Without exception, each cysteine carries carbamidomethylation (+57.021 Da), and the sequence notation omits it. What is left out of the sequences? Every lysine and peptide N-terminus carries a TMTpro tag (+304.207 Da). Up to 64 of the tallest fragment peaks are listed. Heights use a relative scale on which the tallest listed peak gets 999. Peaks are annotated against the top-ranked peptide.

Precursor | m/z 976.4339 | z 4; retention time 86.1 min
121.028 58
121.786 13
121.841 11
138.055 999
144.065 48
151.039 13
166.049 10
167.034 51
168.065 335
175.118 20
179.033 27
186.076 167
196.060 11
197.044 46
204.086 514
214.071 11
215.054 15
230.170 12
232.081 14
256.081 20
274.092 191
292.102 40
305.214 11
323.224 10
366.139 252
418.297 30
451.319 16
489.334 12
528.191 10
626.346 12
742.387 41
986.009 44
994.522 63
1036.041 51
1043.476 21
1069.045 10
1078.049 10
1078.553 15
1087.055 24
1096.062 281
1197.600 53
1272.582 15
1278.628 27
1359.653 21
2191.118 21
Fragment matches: ox HexNAc fragment 138.055, ox HexNAc fragment 144.065, ox HexNAc-2H2O 168.065, y_1 175.118, ox HexNAc-H2O 186.076, ox HexNAc 204.086, ox NeuAc-H2O 274.092, ox NeuAc 292.102, tag ion 305.214, ox HexHexNAc 366.139, b_1 418.297, b_2 489.334, ox Hex2HexNAc 528.191, y_5 742.387, Y0^2 994.522, y_8 1043.476, Y1^2 1096.062, Y2^2 1197.600, y_10 1272.582, Y3^2 1278.628, Y4^2 1359.653, Y1 2191.118
Leading candidate: LAN[Glycan:HexNAc4Hex5NeuAc1]LTQGEDQYYLR picked at isotope +1 - strong, 90%
Modified residues: an N-glycan of composition HexNAc4Hex5NeuAc1 on N3
Calculated mass: 3900.7106 Da
Explained intensity: 86%
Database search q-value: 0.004
From protein: Clusterin (CLU, P10909)
Protein positions: 372-385
Taxon: Homo sapiens
Precursor neutral mass: 3901.706 Da (M+1 peak)

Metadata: The sample is from Homo sapiens. Cleaved with trypsin. MS instrument: Orbitrap Exploris 480 | fragmentation: HCD.